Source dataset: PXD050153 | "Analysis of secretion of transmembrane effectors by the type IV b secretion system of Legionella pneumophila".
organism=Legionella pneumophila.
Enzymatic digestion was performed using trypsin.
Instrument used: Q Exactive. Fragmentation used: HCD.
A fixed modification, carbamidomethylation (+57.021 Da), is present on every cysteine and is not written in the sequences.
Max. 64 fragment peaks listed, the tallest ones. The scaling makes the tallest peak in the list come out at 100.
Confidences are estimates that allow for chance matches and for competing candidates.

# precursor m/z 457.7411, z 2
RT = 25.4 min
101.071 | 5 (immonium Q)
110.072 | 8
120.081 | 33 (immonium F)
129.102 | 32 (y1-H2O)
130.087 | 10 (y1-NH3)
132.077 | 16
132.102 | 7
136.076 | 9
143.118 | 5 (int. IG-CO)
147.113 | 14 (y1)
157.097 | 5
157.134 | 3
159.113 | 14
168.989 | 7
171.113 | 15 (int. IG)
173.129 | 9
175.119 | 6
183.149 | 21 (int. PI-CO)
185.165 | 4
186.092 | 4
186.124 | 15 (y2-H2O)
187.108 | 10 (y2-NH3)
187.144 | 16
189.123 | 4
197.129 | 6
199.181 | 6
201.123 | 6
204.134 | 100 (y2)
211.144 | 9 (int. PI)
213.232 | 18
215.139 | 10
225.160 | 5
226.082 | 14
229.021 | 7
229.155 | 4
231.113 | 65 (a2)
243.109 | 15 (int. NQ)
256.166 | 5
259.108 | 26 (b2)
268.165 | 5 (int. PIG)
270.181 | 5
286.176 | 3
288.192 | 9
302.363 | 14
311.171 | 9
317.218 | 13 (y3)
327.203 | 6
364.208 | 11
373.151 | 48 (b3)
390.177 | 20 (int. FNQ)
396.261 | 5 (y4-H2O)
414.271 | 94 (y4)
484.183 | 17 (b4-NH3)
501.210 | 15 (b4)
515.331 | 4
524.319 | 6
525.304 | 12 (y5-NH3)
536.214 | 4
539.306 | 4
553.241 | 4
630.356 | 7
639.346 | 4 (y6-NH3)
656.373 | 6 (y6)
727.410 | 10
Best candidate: (pyro)-QFNQPIGK [99%]
Modifications: cyclisation to pyroglutamate on the N-terminus
Share of listed intensity explained: 68%